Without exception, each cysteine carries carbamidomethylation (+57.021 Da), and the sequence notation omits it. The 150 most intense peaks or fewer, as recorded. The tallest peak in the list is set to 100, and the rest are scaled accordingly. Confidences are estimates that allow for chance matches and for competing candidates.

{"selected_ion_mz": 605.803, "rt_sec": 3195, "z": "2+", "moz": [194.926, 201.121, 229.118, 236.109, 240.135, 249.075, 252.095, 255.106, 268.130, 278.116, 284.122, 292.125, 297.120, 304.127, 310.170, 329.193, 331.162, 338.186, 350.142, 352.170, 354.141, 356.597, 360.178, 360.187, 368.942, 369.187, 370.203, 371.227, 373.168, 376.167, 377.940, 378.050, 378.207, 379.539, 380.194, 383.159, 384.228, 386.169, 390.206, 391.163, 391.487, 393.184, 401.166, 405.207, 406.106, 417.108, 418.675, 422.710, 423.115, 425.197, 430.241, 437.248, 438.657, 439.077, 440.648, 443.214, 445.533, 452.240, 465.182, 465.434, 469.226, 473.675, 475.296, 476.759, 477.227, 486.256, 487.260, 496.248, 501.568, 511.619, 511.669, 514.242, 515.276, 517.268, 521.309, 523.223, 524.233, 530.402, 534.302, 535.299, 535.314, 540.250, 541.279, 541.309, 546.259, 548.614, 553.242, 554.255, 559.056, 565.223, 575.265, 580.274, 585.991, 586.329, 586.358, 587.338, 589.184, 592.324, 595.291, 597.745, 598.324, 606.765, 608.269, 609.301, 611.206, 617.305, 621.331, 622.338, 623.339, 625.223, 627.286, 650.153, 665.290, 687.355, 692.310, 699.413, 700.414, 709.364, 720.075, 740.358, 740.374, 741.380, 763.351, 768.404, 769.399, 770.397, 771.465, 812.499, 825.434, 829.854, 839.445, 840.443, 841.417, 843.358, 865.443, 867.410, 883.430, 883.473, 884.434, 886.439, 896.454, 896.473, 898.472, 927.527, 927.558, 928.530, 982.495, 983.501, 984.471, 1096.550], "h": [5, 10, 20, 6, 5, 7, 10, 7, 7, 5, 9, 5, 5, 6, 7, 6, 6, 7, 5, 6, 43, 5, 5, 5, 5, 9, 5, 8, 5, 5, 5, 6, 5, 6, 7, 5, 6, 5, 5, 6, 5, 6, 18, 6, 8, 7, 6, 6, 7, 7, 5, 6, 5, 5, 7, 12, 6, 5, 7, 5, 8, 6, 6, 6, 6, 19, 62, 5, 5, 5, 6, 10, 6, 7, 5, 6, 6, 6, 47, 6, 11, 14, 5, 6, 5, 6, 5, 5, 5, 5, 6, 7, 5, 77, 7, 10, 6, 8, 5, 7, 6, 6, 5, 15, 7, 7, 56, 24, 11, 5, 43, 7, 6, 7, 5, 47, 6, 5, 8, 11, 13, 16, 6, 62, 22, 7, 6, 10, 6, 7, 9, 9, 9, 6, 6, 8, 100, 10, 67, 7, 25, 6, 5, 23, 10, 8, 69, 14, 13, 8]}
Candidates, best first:
1. DLVDFSPVYR 0.99
Elemental formula: C56H83N13O17
Monoisotopic mass: 1209.6030 Da
Bond coverage: 7 of 9
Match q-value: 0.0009
Fragment annotation: a2 201.12, b2 229.12, b3-H2O 310.17, y2 338.19, b4-H2O 425.20, y3 437.25, b4 443.21, y4-NH3 517.27, y4 534.30, y5 621.33, y5 iso1 622.34, y5 iso2 623.34, y6 768.40, y7 883.43, y7 iso1 884.43, y8 982.50, y8 iso1 983.50

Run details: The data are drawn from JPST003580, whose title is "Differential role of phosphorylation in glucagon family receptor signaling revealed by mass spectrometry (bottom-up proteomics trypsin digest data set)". The analysed material came from Homo sapiens. Peptides were produced with trypsin as the protease.